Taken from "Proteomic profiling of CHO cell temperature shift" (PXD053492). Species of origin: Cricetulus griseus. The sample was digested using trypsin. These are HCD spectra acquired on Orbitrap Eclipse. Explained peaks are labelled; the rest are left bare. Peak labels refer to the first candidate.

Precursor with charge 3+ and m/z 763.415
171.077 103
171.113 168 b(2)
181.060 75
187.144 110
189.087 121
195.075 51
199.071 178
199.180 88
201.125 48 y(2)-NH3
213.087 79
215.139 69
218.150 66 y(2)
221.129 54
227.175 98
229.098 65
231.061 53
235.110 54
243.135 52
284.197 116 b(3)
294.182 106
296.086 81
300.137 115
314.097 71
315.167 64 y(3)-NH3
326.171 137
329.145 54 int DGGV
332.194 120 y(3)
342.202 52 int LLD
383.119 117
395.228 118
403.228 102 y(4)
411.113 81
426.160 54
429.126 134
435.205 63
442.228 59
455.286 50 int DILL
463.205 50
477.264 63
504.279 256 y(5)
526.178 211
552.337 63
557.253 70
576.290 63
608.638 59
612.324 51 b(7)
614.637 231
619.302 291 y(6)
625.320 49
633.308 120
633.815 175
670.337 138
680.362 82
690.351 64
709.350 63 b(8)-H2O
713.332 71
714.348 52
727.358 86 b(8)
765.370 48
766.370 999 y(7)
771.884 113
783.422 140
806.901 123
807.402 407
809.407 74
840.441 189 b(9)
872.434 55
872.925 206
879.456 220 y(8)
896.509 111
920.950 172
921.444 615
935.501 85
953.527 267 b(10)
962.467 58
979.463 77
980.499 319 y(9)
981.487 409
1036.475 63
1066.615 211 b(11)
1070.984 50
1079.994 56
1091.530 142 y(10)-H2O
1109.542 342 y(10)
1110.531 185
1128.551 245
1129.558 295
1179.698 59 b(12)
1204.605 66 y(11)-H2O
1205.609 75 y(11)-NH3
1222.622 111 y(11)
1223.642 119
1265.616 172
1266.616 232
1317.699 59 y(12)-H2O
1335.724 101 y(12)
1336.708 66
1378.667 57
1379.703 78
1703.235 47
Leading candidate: GLLDGGVDILLIETIFDTANAK (prob. 0.99)
Modified residues: none | Molecular formula: C103H170N24O34 | Explained intensity: 36% | Precursor neutral mass: 2287.223 Da
Probably mixed in: ESDDPMAYIHFTAEGEVTFK, 3+, precursor 763.01. Ions: y(2) 294.182, y(3) 395.228, y(6) 680.362, y(7) 809.407, y(9) 981.487, y(10) 1128.551, y(11) 1265.616